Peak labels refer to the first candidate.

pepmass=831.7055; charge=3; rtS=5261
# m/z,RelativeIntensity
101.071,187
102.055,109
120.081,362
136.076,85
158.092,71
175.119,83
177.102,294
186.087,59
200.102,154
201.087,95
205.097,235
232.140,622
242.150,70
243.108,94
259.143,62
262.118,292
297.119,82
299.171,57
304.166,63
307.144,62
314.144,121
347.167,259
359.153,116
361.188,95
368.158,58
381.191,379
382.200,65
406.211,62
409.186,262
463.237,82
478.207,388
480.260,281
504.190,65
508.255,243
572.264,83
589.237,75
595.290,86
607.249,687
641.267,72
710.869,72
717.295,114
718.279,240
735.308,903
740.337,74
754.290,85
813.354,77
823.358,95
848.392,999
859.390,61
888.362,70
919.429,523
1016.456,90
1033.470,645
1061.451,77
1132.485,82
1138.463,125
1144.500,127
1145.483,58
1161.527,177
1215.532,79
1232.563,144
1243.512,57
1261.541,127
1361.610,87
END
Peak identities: 175.119 [y1 +R]; 232.140 [y2 +G]; 347.167 [y3 +D]; 478.207 [y4 +M]; 607.249 [y5 +E]; 735.308 [y6 +Q]; 368.158 [y6²⁺]; 848.392 [y7 +L]; 919.429 [y8 +A]; 1033.470 [y9 +N]; 1161.527 [y10 +Q]; 1232.563 [y11 +A]; 1361.610 [y12 +E]; 205.097 [b2 +GF]; 262.118 [b3 +G]; 409.186 [b4 +F]; 508.255 [b5 +V]; 595.290 [b6 +S]; 859.390 [b8 +YT]; 1061.451 [b10 +SD]; 1132.485 [b11 +A]; 1261.541 [b12 +E]; 158.092 [y1-NH3]; 589.237 [y5-H2O]; 717.295 [y6-H2O]; 718.279 [y6-NH3]; 359.153 [y6-H2O²⁺]; 1144.500 [y10-NH3]; 572.264 [y10-H2O²⁺]; 1215.532 [y11-NH3]; 740.337 [b7-H2O]; 177.102 [a2]; 381.191 [a4]; 480.260 [a5]; 186.087 [int(NA)]; 200.102 [int(AQ)]; 201.087 [int(AE)]; 242.150 [int(LQ)]; 243.108 [int(QN)]; 299.171 [int(NAL)]; 304.166 [int(GFV)]; 314.144 [int(AQN)]; 101.071 [immonium Q]; 102.055 [immonium E]; 120.081 [immonium F]; 136.076 [immonium Y]
ID: GFGFVSYTSDAEAQNALQEMDGR (99%)
Chemical formula: C106H157N29O39S
Precursor error: +1.3 ppm
Residues the ladder does not order: G1-F2, Y7-T8, S9-D10

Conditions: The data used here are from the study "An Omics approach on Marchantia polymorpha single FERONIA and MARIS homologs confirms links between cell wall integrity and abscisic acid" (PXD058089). The sample was prepared from Marchantia polymorpha. Sample details: run type: fraction series; material: thallus with rhizoids; pooled conditions: Tak-1, Tak-2, Mpfer-1, Mpmri-1; extract: strong cation exchange fractionation; fraction: SCX fraction 6. Peptides were generated by digestion with trypsin. Acquisition: HCD on Q Exactive Plus.